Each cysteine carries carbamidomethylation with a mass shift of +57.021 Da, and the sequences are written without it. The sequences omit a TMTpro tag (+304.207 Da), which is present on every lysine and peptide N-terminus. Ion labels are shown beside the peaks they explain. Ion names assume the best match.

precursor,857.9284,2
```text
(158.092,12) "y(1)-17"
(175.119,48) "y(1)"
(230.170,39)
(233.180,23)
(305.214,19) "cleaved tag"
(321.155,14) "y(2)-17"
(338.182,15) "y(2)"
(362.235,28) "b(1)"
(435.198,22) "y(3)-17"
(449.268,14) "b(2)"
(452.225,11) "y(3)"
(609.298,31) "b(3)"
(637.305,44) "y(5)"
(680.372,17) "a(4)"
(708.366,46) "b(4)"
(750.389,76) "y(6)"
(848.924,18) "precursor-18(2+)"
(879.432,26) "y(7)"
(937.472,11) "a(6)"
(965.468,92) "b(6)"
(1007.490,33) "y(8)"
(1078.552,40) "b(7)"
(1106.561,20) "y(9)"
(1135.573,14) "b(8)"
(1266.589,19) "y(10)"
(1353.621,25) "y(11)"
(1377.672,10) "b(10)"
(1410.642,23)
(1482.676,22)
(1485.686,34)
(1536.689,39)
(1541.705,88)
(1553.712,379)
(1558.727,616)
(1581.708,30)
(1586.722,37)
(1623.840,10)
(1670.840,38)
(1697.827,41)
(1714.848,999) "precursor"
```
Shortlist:
- GSCVQEIGQNYR (confidence 99%)
Modifications: only the fixed ones
Calculated monoisotopic mass: 1713.8429 Da
Error: -0.4 ppm
Protein match: Prothrombin (F2, A0A9F2KTW1)
Protein's organism: Python bivittatus
Stretches of unproven order: none

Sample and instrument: The sample was obtained from Python bivittatus. Sample details: material: heart ventricle tissue; mixed: pooled feeding timepoints (TMT multiplex). enzyme=trypsin. The data come from Q Exactive HF-X. The software merged each recognised isotope cluster into one peak at charge 1.